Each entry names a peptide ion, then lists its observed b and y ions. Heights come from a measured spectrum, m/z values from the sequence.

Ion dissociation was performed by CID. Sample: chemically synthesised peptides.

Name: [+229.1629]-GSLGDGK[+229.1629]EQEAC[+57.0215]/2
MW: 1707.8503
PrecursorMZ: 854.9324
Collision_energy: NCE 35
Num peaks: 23
287.192 2 b1
374.224 5 b2
487.308 6 b3
537.321 5 b7++
544.329 9 b4
601.843 25 b8++
659.356 100 b5
665.872 20 b9++
711.840 3 y11++
716.378 16 b6
730.393 97 b10++
765.912 70 b11++
993.487 1 y6
1050.509 86 y7
1073.635 1 b7
1165.536 3 y8
1202.678 5 b8
1222.557 8 y9
1330.737 2 b9
1335.641 3 y10
1422.673 3 y11
1459.779 2 b10
1530.816 2 b11

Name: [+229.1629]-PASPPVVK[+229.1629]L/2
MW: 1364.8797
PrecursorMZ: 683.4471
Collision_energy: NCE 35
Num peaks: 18
327.223 1 b1
392.778 2 y5++
398.260 25 b2
441.305 12 y6++
484.821 4 y7++
485.292 66 b3
489.360 15 y2
520.339 3 y8++
582.345 7 b4
588.428 10 y3
617.900 49 b8++
687.497 2 y4
778.466 7 b6
784.549 14 y5
877.534 9 b7
881.602 100 y6
968.634 23 y7
1039.671 7 y8

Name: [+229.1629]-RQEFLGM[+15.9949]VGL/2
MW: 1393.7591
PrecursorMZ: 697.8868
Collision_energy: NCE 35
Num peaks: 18
288.192 5 y3
386.271 7 b1
435.227 2 y4
452.266 18 b5++
480.777 26 b6++
492.249 3 y5
514.330 8 b2
554.295 100 b7++
603.829 39 b8++
632.339 34 b9++
643.372 32 b3
752.401 7 y7
790.441 13 b4
903.525 26 b5
960.546 14 b6
1009.502 1 y9
1107.582 10 b7
1206.650 1 b8

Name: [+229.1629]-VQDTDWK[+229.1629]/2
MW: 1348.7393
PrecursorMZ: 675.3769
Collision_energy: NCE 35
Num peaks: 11
329.239 10 b1
376.276 14 y1
447.232 6 y5++
457.297 7 b2
562.355 100 y2
572.324 49 b3
778.430 36 y4
788.399 82 b5
893.457 6 y5
974.478 5 b6
1021.515 9 y6

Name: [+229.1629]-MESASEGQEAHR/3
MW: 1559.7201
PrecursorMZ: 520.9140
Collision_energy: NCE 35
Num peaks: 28
156.593 2 y2++
175.119 15 y1
192.111 2 y3++
256.632 2 y4++
312.178 37 y2
320.662 4 y5++
349.172 37 y6++
361.211 4 b1
383.215 44 y3
413.694 6 y7++
457.210 30 y8++
490.253 15 b2
492.728 8 y9++
512.258 100 y4
536.244 5 y10++
577.285 17 b3
600.766 2 y11++
640.316 26 y5
648.322 73 b4
693.812 32 b11++
697.338 62 y6
735.354 38 b5
826.380 11 y7
864.397 38 b6
913.412 8 y8
921.419 11 b7
1049.477 3 b8
1249.557 3 b10

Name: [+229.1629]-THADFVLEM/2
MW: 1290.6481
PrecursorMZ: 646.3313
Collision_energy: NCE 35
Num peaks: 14
279.101 2 y2
327.674 3 b4++
392.185 4 y3
401.208 15 b5++
450.742 41 b6++
468.277 1 b2
491.253 1 y4
507.285 32 b7++
539.314 2 b3
571.806 100 b8++
654.341 3 b4
801.409 5 b5
900.478 23 b6
1013.562 15 b7

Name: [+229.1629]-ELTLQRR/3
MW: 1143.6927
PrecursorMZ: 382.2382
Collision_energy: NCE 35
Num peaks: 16
166.114 2 y2++
175.119 58 y1
230.143 23 y3++
286.685 15 y4++
331.220 19 y2
337.209 58 y5++
359.213 61 b1
393.751 67 y6++
459.279 21 y3
472.297 73 b2
485.798 100 b6++
572.363 5 y4
573.345 46 b3
673.410 2 y5
686.429 9 b4
814.487 5 b5

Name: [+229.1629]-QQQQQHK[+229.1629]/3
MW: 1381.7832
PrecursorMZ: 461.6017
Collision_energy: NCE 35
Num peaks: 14
257.171 33 y2++
321.200 3 y3++
358.229 18 b1
376.276 75 y1
385.230 8 y4++
449.259 11 y5++
486.287 26 b2
504.265 28 b6++
513.335 100 y2
614.346 62 b3
641.393 19 y3
742.405 23 b4
769.452 2 y4
870.463 17 b5

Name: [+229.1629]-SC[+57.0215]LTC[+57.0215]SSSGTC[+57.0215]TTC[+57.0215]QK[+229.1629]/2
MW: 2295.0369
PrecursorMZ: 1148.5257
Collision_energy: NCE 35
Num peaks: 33
376.276 26 y1
477.233 45 b2
504.334 18 y2
590.317 48 b3
664.365 49 y3
691.365 55 b4
765.413 48 y4
803.347 1 y12++
851.395 50 b5
853.871 1 y13++
866.460 49 y5
910.413 16 y14++
938.427 50 b6
990.428 3 y15++
1025.459 54 b7
1026.491 87 y6
1112.491 46 b8
1127.539 33 y7
1169.513 20 b9
1184.560 84 y8
1270.561 37 b10
1271.592 100 y9
1358.624 78 y10
1430.591 22 b11
1445.656 76 y11
1531.639 19 b12
1605.687 68 y12
1632.687 17 b13
1706.734 59 y13
1792.717 12 b14
1819.819 14 y14
1920.776 22 b15
1979.849 14 y15

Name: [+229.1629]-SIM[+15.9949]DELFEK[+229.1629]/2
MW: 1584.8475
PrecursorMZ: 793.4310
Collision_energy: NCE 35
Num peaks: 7
376.276 40 y1
505.318 20 y2
652.387 20 y3
692.349 60 b4
765.471 60 y4
894.513 100 y5
1210.586 20 b8

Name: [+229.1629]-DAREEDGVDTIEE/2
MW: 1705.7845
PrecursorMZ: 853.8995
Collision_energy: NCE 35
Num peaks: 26
345.197 12 b1
416.234 2 b2
473.227 16 b6++
491.235 1 y4
501.738 4 b7++
551.272 2 b8++
572.335 3 b3
606.262 2 y5
608.786 100 b9++
659.310 24 b10++
681.805 1 y12++
701.378 9 b4
705.330 1 y6
715.852 28 b11++
762.352 5 y7
780.373 73 b12++
830.421 6 b5
877.379 1 y8
945.448 29 b6
1002.469 1 b7
1006.421 1 y9
1101.537 4 b8
1216.564 5 b9
1317.612 2 b10
1362.602 11 y12
1430.696 2 b11